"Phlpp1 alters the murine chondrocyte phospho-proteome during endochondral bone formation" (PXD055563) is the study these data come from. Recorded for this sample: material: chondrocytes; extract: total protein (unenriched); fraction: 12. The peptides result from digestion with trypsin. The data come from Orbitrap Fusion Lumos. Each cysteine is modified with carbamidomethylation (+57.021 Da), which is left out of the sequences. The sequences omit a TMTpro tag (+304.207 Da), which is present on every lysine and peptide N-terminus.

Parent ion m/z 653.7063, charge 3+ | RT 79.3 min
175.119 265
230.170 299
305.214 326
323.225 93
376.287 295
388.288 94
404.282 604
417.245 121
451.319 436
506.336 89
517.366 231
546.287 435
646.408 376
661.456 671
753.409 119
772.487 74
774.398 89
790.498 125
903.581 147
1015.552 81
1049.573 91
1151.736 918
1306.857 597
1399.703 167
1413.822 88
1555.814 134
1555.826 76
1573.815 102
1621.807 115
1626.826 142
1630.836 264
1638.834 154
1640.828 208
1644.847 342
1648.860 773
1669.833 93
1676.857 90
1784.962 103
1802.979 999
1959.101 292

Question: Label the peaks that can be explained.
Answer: 175.119 -> y1, 417.245 -> y3, 546.287 -> y4, 1555.826 -> y10, 404.282 -> b1, 753.409 -> b4, 1413.822 -> b7, 376.287 -> a1, 1959.101 -> precursor, 305.214 -> intact tag

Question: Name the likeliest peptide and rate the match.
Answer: {"VGYELKDEIER": "fairly high, 95%"}

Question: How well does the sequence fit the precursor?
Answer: The theoretical value, m/z 653.7063, yields a relative error of 0.0 ppm.

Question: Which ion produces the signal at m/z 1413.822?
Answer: The peak at m/z 1413.822 is b7: the first 7 residues (VGYELKD), charge 1+.